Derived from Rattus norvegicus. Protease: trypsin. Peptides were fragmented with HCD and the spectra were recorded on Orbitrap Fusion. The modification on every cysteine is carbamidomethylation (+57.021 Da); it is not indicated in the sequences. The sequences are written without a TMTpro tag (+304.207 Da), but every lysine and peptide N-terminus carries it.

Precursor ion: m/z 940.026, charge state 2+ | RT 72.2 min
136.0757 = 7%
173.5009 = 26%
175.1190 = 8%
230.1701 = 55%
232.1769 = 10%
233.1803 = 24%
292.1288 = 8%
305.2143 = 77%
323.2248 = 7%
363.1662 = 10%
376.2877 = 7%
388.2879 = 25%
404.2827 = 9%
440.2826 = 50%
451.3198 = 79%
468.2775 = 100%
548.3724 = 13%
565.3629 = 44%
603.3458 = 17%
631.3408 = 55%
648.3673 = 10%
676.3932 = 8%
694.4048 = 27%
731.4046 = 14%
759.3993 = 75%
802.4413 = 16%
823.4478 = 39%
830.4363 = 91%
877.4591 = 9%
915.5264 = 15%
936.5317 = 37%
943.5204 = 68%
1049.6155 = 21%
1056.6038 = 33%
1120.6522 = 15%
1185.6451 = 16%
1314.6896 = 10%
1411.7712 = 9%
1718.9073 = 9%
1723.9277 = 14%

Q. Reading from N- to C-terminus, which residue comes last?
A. The residue is lysine (K).

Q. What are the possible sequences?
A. YYQAILEENK
ID confidence: 99%

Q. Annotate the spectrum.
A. 468.28 (b1) | 830.44 (b4) | 451.32 (y1) | 305.21 (tag ion) | 759.40 (b3) | 943.52 (b5) | 631.34 (b2) | 440.28 (a1) | 565.36 (y2) | 823.45 (y4) | 936.53 (y5) | 1056.60 (b6) | 694.40 (y3) | 1049.62 (y6) | 603.35 (a2) | 1185.65 (b7) | 802.44 (a4) | 1120.65 (y7) | 915.53 (a5) | 731.40 (a3) | 363.17 (int(YQA)) | 1314.69 (b8) | 1411.77 (y9) | 676.39 (y3-H2O) | 292.13 (int(YQ)) | 136.08 (immonium Y)